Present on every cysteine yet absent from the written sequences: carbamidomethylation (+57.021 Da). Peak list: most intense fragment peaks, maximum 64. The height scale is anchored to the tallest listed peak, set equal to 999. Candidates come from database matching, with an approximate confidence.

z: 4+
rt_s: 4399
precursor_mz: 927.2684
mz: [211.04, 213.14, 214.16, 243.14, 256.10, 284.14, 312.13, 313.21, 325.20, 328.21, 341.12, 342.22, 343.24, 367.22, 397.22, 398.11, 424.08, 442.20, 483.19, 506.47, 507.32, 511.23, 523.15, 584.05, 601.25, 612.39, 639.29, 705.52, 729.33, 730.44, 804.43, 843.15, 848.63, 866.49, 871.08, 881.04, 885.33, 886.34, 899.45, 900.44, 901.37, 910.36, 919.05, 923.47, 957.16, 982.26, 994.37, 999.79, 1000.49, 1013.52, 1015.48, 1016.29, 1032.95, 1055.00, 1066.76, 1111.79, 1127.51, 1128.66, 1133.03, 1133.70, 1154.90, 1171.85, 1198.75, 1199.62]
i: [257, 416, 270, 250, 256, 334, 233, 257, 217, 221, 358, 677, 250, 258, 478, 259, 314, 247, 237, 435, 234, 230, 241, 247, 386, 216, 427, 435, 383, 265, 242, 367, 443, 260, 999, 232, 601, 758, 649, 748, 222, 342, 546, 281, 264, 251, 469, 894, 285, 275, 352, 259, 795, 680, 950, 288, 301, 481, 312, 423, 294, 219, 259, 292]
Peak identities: 601.25 (y5); 729.33 (y6 +Q); 899.45 (y8 +GL); 1127.51 (y10 +DI); 1198.75 (y11 +A); 804.43 (y22(3+)); 325.20 (b4); 511.23 (b5 +W); 612.39 (b6 +T); 483.19 (a5)
Match: GIGPWTVQNVLMFGLGRPNLFPLADIGLQNAIKR - probable, 90%
Modified residues: none
Chemical formula: C171H273N47O43S
Monoisotopic mass: 3705.0341 Da
Mass error: +2.8 ppm
Intensity explained: 13%
Bond coverage: 9 of 33
Source protein: Putative DNA-3-methyladenine glycosylase YfjP (yfjP, O31544)
Order not shown by the fragments: G1-P4, V7-M12, F13-L23, D25-I26, G27-L28, N30-R34

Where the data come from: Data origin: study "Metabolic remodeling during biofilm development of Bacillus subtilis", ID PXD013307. Species sampled: Bacillus subtilis subsp. subtilis NCIB 3610 = ATCC 6051 = DSM 10. Recorded for this sample: strain: NCIB 3610; material: pellicle biofilm cells; time: 28 h. The proteins underwent trypsin digestion. Fragmented using HCD. Fragment masses are of low resolution, good to about 0.5 m/z.